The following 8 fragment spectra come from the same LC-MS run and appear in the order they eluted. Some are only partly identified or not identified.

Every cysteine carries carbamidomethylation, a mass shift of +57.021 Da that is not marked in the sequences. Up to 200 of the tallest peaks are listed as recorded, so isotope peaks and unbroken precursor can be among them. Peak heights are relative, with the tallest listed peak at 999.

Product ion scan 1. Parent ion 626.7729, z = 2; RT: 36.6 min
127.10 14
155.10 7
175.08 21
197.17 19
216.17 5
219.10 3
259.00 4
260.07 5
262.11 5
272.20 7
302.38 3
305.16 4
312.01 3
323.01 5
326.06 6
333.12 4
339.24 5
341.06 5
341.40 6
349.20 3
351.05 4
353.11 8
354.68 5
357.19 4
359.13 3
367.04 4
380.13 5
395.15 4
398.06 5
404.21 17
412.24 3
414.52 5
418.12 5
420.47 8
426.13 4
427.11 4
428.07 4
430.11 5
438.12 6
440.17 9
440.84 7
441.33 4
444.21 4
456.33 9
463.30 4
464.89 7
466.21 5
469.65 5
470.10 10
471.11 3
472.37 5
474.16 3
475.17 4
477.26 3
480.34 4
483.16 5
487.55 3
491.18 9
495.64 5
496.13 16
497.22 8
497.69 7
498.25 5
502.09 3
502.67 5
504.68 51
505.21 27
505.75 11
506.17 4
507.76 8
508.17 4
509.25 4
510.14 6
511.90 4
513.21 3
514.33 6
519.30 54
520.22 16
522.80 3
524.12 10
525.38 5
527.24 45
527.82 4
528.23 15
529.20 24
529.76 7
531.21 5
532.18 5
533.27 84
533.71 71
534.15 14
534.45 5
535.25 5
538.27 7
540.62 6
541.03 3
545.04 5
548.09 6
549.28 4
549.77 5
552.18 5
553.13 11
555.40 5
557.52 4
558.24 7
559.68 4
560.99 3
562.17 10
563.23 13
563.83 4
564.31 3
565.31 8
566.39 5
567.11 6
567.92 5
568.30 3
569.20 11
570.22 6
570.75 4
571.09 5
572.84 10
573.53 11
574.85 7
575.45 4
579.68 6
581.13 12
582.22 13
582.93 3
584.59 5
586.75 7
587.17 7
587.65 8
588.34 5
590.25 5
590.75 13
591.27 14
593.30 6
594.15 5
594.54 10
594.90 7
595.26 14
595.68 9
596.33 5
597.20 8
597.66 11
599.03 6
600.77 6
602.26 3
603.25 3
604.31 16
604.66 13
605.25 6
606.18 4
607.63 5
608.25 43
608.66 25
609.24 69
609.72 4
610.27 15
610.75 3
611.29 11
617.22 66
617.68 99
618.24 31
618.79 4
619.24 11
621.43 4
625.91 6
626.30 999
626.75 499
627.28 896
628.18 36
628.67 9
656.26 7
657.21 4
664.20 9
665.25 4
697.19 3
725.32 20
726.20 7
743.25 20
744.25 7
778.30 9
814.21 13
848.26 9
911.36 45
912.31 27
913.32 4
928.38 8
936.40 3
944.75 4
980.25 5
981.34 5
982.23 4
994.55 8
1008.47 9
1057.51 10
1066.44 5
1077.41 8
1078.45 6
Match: ADGPPASHDGGDR via the M+1 peak
Assignment confidence: 99%
Monoisotopic mass: 1250.5276 Da | Order not fixed by the main ion series: G10-D12
Peak labels: y1 = 175.08, b4 = 341.06, y4 = 404.21, b5 = 438.12, y9^2 = 456.33, b6-18 = 491.18, y10^2 = 504.68, y5 = 519.30, y5 iso1 = 520.22, y11^2 = 533.27, y12^2 = 590.75, parent-18^2 = 617.22, y6 = 656.26, y7 = 743.25, y7 iso1 = 744.25, y8 = 814.21, b9 = 848.26, y9 = 911.36, y9 iso1 = 912.31, y10 = 1008.47, b12 = 1077.41, b12 iso1 = 1078.45

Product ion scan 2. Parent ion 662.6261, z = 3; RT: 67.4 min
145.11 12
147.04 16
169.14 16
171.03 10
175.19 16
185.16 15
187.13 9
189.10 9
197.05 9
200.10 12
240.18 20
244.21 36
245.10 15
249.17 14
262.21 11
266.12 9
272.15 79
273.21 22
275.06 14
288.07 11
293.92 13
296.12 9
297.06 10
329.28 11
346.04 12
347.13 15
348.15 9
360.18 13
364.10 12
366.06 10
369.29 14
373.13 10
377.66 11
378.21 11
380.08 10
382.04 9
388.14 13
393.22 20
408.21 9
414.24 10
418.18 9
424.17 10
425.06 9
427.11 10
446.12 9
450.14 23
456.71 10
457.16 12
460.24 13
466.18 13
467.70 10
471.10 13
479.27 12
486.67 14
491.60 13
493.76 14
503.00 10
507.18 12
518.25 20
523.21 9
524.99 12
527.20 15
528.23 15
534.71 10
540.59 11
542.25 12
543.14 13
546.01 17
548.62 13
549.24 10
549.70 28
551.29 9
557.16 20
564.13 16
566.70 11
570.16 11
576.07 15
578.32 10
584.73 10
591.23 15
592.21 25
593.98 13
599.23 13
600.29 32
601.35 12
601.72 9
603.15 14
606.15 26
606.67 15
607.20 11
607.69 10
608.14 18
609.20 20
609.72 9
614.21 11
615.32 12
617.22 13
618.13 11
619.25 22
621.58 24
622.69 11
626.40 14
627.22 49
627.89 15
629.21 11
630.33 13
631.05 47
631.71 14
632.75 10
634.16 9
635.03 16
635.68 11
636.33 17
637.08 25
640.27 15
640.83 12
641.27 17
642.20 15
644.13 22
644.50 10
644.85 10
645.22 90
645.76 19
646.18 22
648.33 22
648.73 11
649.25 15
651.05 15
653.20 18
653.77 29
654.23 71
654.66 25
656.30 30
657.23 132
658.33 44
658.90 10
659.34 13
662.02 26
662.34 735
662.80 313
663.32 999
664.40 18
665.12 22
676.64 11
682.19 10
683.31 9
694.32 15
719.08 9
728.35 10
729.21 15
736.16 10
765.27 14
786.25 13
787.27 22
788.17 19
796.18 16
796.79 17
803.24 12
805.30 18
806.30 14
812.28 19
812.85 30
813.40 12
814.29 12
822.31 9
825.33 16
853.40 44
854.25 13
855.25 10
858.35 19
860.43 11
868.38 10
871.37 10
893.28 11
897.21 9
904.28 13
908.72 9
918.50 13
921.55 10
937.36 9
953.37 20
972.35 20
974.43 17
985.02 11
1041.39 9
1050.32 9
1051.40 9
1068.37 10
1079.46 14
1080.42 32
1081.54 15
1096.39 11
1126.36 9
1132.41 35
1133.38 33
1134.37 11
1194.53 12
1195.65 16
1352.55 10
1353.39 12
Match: RNAEGEPVCNACGLYM[+15.9949]K via the M+1 peak
Assignment confidence: 85%
Next best: RN[+0.9840]AEGEPVCNACGLYM[+15.9949]K, 10%
The extra dalton could be deamidation or an isotope peak.
Monoisotopic mass: 1983.8601 Da | Order not fixed by the main ion series: R1-A3, P7-V8, Y15-M16
Peak labels, taking the likeliest candidate: y1 = 147.04, b6^2 = 329.28, y3 = 457.16, b4 = 471.10, y8^2 = 486.67, b9^2 = 507.18, b5 = 528.23, y9^2 = 566.70, y4 = 570.16, y5 = 627.22, b6 = 657.23, b6 iso1 = 658.33, y6 = 787.27, y14^2 = 822.31, b8 = 853.40, b8 iso1 = 854.25, y7 = 858.35, y8 = 972.35, y9 = 1132.41

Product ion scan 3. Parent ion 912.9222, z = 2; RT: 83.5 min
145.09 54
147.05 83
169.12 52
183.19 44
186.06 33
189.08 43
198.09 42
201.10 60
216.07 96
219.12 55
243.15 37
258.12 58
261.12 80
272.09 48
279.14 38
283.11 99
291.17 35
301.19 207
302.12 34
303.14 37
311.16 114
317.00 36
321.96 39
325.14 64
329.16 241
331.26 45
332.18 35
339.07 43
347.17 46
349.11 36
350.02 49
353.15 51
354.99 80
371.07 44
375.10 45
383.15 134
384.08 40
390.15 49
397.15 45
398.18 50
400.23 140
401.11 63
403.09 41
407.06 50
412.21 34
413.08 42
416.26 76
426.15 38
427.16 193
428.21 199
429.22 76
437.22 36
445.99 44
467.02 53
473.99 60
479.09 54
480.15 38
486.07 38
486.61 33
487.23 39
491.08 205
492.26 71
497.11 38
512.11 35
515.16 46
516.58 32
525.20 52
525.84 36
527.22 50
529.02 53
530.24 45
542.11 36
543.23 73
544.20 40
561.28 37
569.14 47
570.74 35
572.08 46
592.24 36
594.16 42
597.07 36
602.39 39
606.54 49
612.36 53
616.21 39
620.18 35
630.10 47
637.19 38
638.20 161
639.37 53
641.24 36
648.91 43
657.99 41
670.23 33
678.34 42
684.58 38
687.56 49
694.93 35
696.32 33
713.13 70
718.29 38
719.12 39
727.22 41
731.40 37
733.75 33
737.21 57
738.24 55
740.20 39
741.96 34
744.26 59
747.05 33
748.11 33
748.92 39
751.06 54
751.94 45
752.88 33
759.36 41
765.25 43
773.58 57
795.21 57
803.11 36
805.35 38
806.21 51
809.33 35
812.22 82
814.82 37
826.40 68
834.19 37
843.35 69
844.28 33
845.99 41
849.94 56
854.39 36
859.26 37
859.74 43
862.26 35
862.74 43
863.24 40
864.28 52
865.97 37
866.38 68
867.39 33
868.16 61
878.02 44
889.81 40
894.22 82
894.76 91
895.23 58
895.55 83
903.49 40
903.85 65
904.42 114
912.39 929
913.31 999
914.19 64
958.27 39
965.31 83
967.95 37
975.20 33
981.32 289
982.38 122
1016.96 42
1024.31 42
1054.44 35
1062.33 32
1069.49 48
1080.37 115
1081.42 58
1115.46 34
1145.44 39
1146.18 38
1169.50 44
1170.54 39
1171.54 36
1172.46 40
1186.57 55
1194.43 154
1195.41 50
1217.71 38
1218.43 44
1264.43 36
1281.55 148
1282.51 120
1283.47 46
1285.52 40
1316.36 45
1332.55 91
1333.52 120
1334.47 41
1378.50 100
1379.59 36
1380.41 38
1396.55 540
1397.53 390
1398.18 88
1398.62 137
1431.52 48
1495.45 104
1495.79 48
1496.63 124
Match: AGSLVDSNVDEVM[+15.9949]TENK via the M+1 peak
Assignment confidence: 99%
Monoisotopic mass: 1822.8255 Da | Order not fixed by the main ion series: A1-S3
Peak labels: y1 = 147.05, b3-18 = 198.09, b3 = 216.07, y2-18 = 243.15, y2 = 261.12, a4 = 301.19, b4-18 = 311.16, b4 = 329.16, y3 = 390.15, a5 = 400.23, b5 = 428.21, b5 iso1 = 429.22, y4 = 491.08, y4 iso1 = 492.26, a6 = 515.16, b6-18 = 525.20, b6 = 543.23, y5-18 = 620.18, b7 = 630.10, y5 = 638.20, y5 iso1 = 639.37, b8-17 = 727.22, y6 = 737.21, b8 = 744.26, b9 = 843.35, b9 iso1 = 844.28, y7 = 866.38, y7 iso1 = 867.39, y8 = 981.32, y8 iso1 = 982.38, b11-18 = 1069.49, y9 = 1080.37, y9 iso1 = 1081.42, b12-17 = 1169.50, b12-17 iso1 = 1170.54, b12 = 1186.57, y10 = 1194.43, y10 iso1 = 1195.41, y11-17 = 1264.43, y11 = 1281.55, y11 iso1 = 1282.51, b13 = 1333.52, b13 iso1 = 1334.47, y12-18 = 1378.50, y12-18 iso1 = 1379.59, y12 = 1396.55, y12 iso1 = 1397.53, y13 = 1495.45

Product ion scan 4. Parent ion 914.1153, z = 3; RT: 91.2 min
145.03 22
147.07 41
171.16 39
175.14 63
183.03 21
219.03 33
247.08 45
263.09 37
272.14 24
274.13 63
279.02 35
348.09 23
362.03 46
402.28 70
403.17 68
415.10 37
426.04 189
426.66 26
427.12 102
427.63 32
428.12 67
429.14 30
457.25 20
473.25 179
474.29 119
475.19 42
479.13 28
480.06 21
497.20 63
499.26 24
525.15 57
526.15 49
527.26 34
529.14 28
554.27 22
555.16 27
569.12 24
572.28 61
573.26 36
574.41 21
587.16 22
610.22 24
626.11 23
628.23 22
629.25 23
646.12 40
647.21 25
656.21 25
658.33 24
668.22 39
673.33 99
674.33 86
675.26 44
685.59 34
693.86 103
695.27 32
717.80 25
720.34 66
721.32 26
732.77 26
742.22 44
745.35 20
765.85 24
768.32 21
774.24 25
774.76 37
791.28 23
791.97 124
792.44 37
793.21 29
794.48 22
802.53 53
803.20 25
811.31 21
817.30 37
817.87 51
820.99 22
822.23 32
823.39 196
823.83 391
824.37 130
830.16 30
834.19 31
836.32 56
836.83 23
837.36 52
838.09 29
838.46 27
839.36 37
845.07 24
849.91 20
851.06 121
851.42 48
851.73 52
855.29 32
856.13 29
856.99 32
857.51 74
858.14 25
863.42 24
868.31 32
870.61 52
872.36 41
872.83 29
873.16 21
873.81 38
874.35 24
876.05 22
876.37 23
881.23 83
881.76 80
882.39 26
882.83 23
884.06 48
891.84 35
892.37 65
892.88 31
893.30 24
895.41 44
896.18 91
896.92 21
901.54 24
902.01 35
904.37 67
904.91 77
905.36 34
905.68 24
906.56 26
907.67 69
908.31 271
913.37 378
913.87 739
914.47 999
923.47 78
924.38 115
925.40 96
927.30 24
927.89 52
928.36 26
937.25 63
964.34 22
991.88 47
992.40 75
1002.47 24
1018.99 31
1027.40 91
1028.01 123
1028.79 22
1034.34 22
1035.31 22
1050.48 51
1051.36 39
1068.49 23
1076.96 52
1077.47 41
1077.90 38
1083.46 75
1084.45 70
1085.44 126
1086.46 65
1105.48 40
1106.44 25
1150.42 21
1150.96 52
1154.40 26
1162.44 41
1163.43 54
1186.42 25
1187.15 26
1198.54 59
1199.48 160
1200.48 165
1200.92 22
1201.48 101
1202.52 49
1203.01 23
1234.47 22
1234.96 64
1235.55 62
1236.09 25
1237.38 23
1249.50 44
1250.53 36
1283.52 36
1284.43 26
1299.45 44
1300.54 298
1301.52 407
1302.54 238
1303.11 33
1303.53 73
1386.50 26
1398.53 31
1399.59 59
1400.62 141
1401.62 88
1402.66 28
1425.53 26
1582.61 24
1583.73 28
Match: IGTPAM[+15.9949]VAEASLPVHSGAAENPGTSGSSK via the M+1 peak
Assignment confidence: 95%
Monoisotopic mass: 2738.3181 Da | Order not fixed by the main ion series: I1-G2, P4-M6, V7-A8, E9-A10, S11-L12, P13-V14, A19-N21, P22-S28
Peak labels: y1 = 147.07, b2 = 171.16, b3 = 272.14, b6 = 587.16, y15^2 = 693.86, y8 = 720.34, y8 iso1 = 721.32, y17^2 = 791.97, b17^2 = 817.87, y26^3 = 823.83, y19^2 = 891.84, y21^2 = 991.88, y11 = 1034.34, y23^2 = 1076.96, y12 = 1105.48, y12 iso1 = 1106.44, y13 = 1162.44, y26^2 = 1234.96, y14 = 1249.50, y14 iso1 = 1250.53, y15 = 1386.50, y17 = 1582.61, y17 iso1 = 1583.73

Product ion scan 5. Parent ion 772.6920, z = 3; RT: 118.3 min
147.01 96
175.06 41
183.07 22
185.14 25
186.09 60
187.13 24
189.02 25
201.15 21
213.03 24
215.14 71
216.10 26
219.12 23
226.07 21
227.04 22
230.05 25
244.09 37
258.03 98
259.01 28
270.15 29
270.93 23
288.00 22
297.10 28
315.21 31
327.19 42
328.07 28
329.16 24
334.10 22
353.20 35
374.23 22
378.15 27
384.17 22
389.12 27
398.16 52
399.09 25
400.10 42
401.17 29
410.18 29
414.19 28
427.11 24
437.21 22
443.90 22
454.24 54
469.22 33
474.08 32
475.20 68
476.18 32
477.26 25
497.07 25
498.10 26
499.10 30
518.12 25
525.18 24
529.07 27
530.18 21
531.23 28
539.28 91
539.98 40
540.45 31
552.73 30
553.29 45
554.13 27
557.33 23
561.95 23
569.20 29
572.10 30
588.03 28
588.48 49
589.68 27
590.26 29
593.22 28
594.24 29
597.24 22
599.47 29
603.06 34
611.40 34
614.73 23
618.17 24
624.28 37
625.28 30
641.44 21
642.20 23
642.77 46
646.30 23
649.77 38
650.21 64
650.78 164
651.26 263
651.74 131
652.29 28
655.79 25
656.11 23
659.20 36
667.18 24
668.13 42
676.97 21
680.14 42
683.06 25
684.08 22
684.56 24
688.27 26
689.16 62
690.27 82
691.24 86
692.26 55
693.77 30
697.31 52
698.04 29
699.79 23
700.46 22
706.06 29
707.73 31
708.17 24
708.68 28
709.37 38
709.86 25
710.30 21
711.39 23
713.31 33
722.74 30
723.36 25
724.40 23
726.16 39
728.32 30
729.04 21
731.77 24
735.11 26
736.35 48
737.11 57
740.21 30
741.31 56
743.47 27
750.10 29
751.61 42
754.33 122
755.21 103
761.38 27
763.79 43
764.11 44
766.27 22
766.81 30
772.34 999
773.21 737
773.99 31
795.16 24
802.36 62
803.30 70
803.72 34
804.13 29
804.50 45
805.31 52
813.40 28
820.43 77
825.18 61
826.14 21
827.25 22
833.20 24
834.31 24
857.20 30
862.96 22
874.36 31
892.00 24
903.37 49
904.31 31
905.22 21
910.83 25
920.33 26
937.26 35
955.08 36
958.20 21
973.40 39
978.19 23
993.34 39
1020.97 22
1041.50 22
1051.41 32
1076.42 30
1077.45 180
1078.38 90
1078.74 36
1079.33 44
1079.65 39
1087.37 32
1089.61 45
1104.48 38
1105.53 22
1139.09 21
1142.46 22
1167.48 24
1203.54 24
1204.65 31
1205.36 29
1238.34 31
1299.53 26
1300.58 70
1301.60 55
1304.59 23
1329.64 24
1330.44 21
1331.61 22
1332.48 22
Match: ECM[+15.9949]CEVEGQVPCPGLVPLPK via the M+1 peak
Assignment confidence: 60%
Next best: anything else, 40%
Peak labels: y1 = 147.01, y2 = 244.09, y4 = 454.24, y10^2 = 539.28, y5 = 553.29, y7 = 723.36, b5 = 726.16, y8 = 820.43, y10 = 1077.45, y10 iso1 = 1078.38, b10 = 1238.34, y12 = 1304.59

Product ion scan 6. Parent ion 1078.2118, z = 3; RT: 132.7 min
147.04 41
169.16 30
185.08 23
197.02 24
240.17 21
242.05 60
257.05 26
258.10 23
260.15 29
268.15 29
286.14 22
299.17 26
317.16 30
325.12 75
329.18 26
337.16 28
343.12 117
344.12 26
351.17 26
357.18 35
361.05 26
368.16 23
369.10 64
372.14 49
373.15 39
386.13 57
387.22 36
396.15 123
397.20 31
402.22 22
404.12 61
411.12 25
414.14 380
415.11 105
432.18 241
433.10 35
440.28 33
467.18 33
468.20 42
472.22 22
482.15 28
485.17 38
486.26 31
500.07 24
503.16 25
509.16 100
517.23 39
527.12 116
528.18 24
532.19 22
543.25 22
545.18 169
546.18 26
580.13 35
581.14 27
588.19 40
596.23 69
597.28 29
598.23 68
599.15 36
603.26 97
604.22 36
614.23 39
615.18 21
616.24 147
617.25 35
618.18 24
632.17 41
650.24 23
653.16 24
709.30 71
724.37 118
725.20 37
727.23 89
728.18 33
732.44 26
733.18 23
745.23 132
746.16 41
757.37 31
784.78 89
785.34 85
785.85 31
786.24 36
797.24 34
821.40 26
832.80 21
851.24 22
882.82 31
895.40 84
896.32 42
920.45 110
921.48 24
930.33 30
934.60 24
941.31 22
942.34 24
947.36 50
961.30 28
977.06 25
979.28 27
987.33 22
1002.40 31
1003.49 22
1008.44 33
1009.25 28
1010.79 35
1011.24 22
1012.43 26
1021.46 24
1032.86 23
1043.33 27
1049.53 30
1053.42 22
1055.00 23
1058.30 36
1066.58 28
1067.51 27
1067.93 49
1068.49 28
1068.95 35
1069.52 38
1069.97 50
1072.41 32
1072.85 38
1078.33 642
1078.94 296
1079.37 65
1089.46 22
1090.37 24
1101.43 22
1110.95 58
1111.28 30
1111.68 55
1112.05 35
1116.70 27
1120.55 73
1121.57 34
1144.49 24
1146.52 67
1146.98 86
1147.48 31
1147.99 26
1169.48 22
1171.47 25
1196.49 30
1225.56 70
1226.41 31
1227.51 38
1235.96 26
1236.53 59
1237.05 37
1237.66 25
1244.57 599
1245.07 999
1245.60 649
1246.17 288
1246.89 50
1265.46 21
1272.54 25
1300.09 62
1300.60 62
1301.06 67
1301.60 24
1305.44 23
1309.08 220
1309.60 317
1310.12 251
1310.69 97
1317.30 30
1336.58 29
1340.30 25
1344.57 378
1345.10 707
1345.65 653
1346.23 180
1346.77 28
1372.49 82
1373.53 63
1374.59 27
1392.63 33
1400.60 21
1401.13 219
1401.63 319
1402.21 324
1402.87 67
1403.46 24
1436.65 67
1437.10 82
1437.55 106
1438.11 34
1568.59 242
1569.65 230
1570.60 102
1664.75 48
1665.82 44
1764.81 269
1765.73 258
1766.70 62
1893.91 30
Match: N[+0.9840]GSTAIAEPVASLQKPVPVFGCIYEAQQEK
Assignment confidence: 95%
Monoisotopic mass: 3231.6122 Da | Order not fixed by the main ion series: N1-T4, P9-V10, S12-K15, P16-V17, P18-V19, G21-C22, Y24-E25, Q27-E29
Peak labels: y1 = 147.04, b3-18 = 242.05, b4-18 = 343.12, b4 = 361.05, y3-18 = 386.13, b5-18 = 414.14, b5 = 432.18, b5 iso1 = 433.10, b6-18 = 527.12, y4 = 532.19, b6 = 545.18, b6 iso1 = 546.18, b7-18 = 598.23, b7-18 iso1 = 599.15, y5 = 603.26, y5 iso1 = 604.22, b7 = 616.24, b7 iso1 = 617.25, b8-18 = 727.23, b8-18 iso1 = 728.18, b8 = 745.23, b8 iso1 = 746.16, y13^2 = 784.78, y7 = 895.40, y7 iso1 = 896.32, b10 = 941.31, y8 = 1008.44, b11 = 1012.43, y20^2 = 1146.98, y10 = 1225.56, y10 iso1 = 1226.41, y22^2 = 1245.07, y23^2 = 1309.60, y24^2 = 1345.10, y11 = 1372.49, y11 iso1 = 1373.53, y25^2 = 1401.63, y26^2 = 1437.10, y13 = 1568.59, y13 iso1 = 1569.65, b17 = 1664.75, b17 iso1 = 1665.82, y15 = 1764.81, y15 iso1 = 1765.73

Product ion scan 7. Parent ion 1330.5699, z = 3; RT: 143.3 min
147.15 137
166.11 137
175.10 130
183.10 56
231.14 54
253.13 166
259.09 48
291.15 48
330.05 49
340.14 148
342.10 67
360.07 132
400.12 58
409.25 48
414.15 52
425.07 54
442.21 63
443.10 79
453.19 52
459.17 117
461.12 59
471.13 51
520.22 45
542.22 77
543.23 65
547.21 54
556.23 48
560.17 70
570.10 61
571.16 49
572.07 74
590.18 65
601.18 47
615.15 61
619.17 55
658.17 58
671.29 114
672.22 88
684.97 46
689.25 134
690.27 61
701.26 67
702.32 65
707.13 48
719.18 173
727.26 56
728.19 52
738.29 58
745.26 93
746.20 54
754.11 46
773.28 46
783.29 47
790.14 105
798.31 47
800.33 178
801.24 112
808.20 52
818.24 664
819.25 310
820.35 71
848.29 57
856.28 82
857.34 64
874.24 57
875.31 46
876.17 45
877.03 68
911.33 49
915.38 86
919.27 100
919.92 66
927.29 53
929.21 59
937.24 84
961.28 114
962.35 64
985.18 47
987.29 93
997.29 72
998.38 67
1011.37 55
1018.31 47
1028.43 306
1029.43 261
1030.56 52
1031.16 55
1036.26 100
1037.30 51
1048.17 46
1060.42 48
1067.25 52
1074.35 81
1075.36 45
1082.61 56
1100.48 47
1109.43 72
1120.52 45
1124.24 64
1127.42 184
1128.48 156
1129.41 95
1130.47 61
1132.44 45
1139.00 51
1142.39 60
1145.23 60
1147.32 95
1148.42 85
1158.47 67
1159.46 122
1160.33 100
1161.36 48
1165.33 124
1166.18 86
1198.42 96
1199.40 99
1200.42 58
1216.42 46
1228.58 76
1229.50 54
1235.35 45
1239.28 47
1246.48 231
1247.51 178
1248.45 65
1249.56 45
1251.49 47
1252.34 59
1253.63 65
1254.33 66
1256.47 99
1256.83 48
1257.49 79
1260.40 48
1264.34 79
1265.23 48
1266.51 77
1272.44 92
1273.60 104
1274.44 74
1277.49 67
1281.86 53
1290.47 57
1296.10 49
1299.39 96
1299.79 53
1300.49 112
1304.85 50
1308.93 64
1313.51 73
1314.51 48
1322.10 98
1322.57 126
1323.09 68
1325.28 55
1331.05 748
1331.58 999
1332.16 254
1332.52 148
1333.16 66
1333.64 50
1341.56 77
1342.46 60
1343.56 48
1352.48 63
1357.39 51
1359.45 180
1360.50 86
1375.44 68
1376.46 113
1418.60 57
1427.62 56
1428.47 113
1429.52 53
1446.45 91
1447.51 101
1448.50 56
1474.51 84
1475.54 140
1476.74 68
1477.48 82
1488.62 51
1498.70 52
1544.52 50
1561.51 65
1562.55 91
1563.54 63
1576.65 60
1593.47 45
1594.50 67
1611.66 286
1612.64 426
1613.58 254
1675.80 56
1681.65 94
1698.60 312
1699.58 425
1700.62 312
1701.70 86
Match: VTEETEEPIVECQECETEVSPSQTGGSSGDLGDISSF
Assignment confidence: 90%
Monoisotopic mass: 3988.6838 Da | Order not fixed by the main ion series: V1-E3, C12-Q13, E14-V19, P21-S22, G25-S27, S28-D30, L31-D33
Peak labels: y1 = 166.11, b2-18 = 183.10, y2 = 253.13, b3 = 330.05, y3 = 340.14, y4 = 453.19, b4 = 459.17, b5-18 = 542.22, b5 = 560.17, b6 = 689.25, b6 iso1 = 690.27, y7 = 738.29, b7-18 = 800.33, b7-18 iso1 = 801.24, b7 = 818.24, b7 iso1 = 819.25, b8 = 915.38, y10 = 997.29, b9 = 1028.43, b10 = 1127.42, b10 iso1 = 1128.48, y13 = 1198.42, b11 = 1256.47, y14 = 1299.39, y15 = 1427.62, b13 = 1544.52, y17 = 1611.66, y18 = 1698.60

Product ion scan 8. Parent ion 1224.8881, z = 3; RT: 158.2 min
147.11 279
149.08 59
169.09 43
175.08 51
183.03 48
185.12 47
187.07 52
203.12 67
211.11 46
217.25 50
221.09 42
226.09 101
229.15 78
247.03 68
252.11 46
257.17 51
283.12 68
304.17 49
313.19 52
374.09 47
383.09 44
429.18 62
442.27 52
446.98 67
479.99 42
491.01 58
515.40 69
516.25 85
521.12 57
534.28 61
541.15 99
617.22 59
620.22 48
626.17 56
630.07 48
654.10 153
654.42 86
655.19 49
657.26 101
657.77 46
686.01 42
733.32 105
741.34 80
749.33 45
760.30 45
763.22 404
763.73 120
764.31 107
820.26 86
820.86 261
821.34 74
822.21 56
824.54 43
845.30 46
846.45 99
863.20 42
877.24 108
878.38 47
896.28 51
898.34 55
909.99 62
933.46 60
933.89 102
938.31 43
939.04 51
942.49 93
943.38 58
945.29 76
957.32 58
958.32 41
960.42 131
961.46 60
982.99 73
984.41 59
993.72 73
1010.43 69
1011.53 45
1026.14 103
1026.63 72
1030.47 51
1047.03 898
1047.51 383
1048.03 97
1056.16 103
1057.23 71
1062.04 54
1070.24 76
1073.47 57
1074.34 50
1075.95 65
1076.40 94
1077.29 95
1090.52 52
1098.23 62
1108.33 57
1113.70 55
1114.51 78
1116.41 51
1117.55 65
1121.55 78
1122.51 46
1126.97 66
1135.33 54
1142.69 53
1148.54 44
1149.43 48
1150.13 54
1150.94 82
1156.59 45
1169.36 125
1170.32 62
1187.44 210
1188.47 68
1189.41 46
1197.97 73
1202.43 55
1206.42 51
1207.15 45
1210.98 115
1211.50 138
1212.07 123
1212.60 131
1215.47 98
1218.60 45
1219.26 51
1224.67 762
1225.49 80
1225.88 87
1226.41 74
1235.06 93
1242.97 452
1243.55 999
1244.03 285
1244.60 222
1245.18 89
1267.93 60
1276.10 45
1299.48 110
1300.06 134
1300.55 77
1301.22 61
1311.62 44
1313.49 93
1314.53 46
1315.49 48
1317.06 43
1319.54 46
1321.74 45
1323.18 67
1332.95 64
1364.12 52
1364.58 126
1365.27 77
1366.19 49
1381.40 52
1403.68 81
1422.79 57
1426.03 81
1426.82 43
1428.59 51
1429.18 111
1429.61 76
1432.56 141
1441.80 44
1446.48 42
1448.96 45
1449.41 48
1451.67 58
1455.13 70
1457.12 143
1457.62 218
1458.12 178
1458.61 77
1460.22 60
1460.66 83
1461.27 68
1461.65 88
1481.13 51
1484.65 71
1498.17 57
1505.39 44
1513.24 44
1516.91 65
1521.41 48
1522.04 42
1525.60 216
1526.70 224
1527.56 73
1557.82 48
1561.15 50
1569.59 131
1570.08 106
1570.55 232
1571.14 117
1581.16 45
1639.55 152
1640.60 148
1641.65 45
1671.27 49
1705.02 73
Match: DDSESPQGEEIPFEM[+15.9949]VLLN[+0.9840]PDAEGNPLDHFSAR
Assignment confidence: 85%
Next best: anything else, 15%
Monoisotopic mass: 3671.6210 Da | Order not fixed by the main ion series: D1-E4, P6-Q7, E10-I11, P12-V16, A22-N25, L27-D28, H29-A32
Peak labels: y1 = 175.08, b5-18 = 516.25, y5 = 617.22, y12^2 = 657.26, y14^2 = 763.22, y15^2 = 820.86, y7 = 845.30, y16^2 = 877.24, y17^2 = 933.89, y8 = 942.49, y8 iso1 = 943.38, b9 = 945.29, b17^2 = 960.42, y28^3 = 1047.03, y29^3 = 1076.40, b11-18 = 1169.36, b11-18 iso1 = 1170.32, b11 = 1187.44, b11 iso1 = 1188.47, y22^2 = 1243.55, y23^2 or b24-18^2 = 1300.06, y12 = 1313.49, y12 iso1 = 1314.53, y24^2 = 1364.58, y13 = 1428.59, y25^2 = 1429.18, y26^2 = 1457.62, y14 = 1525.60, y14 iso1 = 1526.70, y28^2 = 1570.55

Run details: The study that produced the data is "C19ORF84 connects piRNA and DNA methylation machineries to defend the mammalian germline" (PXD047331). The sample was sourced from Mus musculus. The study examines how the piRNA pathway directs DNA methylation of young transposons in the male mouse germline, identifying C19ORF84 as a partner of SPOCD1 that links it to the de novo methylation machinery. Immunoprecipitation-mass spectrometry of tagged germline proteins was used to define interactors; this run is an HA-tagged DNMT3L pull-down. Proteins were cut into peptides with trypsin. The measurements used Orbitrap Fusion Lumos as the mass spectrometer and HCD for fragmentation. Fragment masses are of low resolution, good to about 0.5 m/z.